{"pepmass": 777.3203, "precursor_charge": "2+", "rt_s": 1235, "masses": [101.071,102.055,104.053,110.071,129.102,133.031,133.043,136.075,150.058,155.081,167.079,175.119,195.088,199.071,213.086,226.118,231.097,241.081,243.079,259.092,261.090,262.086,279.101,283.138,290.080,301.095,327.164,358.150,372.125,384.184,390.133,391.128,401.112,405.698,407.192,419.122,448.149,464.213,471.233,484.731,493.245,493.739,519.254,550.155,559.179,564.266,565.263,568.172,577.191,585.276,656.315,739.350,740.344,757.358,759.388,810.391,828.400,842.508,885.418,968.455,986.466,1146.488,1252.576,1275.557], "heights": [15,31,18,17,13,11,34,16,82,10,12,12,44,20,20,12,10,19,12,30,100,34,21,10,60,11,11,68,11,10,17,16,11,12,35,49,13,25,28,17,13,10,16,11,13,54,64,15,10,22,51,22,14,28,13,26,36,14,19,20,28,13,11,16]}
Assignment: GHYLNATAGTC(cam)EEM
Assignment confidence: 99%
Modified residues: carbamidomethylation on C11; Formula: C63H96N18O24S2; Monoisotopic mass: 1552.6286 Da; Precursor error: -1.7 ppm; Matched intensity: 70%
Fragment matches: y1 150.058, y2 279.101, y4 568.172, b2 195.088, b3 358.150, b4 471.233, b5 585.276, b6 656.315, b7 757.358, b8 828.400, b9 885.418, b10 986.466, b10²⁺ 493.739, b11 1146.488, b12 1275.557, y2-H2O 261.090, y3-H2O 390.133, y4-H2O 550.155, b7-H2O 739.350, b7-NH3 740.344, b8-H2O 810.391, b8-H2O²⁺ 405.698, b10-H2O 968.455, b10-H2O²⁺ 484.731, internal-EE-CO 231.097, internal-EE-H2O 241.081, internal-EE 259.092, internal-TC(cam) 262.086, internal-C(cam)E 290.080, internal-TC(cam)E 391.128, internal-C(cam)EE-H2O 401.112, internal-C(cam)EE 419.122, internal-GTC(cam)E 448.149, imm E 102.055, imm M 104.053, imm H 110.071, imm C(cam) 133.043, imm Y 136.075

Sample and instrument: Source organism: Arabidopsis thaliana. Conditions of this sample: material: anthers; time: flower stage 12-15; genotype: QQS overexpression (35S:QQS-GFP); extract: anti-GFP immunoprecipitation. Digest: trypsin. These are HCD spectra acquired on LTQ.